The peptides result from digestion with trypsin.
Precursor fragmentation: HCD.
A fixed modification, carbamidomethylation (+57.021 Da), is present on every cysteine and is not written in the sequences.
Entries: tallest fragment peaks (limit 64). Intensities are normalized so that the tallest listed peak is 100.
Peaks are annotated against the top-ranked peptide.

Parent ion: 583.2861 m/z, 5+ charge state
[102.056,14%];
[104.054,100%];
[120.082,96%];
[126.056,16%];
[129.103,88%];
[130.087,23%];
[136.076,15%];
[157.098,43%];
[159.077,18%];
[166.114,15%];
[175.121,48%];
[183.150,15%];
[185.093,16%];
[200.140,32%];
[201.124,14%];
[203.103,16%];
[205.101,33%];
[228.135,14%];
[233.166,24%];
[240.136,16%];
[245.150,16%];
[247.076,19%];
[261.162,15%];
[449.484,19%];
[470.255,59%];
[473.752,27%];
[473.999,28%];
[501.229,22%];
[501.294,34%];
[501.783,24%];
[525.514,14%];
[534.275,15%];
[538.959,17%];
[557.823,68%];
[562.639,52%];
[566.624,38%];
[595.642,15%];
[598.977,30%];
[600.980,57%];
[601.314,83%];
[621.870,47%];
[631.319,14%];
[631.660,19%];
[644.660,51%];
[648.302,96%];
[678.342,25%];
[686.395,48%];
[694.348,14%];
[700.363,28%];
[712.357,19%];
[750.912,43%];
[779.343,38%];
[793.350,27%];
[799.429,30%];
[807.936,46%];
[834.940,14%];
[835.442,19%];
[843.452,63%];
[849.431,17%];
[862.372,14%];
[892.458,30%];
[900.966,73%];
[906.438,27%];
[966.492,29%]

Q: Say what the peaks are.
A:
  175.121 y1
  166.114 y2^2
  130.087 y3^3
  245.150 y4^2
  557.823 y10^2
  621.870 y11^2
  686.395 y12^2
  750.912 y13^2
  807.936 y14^2
  538.959 y14^3
  843.452 y15^2
  562.639 y15^3
  900.966 y16^2
  600.980 y16^3
  966.492 y17^2
  644.660 y17^3
  678.342 y18^3
  501.229 b4
  648.302 b5
  779.343 b6
  601.314 y5-17
  834.940 y15-17^2
  892.458 y16-17^2
  240.136 b2-17
  185.093 b3-17^2
  862.372 b7-18
  159.077 int TG
  200.140 int IN-28
  203.103 int TT
  228.135 int IN
  247.076 int MD
  102.056 immonium E
  104.054 immonium M
  120.082 immonium F
  835.442 y15-17^2 M+1

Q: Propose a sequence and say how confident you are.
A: KQEDFMTTMDANEEKINAVVETGRR, probability 0.99

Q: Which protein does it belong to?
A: Spectrin beta chain, non-erythrocytic 1 (SPTBN1, Q01082), residues 1210 to 1234.

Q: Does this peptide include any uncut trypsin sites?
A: Yes, 3; the enzyme did not cut after K1, K15 and R24.

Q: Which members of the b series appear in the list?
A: b4, b5 and b6.

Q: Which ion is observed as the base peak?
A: The peak at m/z 104.054 belongs to immonium M, i.e. the immonium ion of methionine.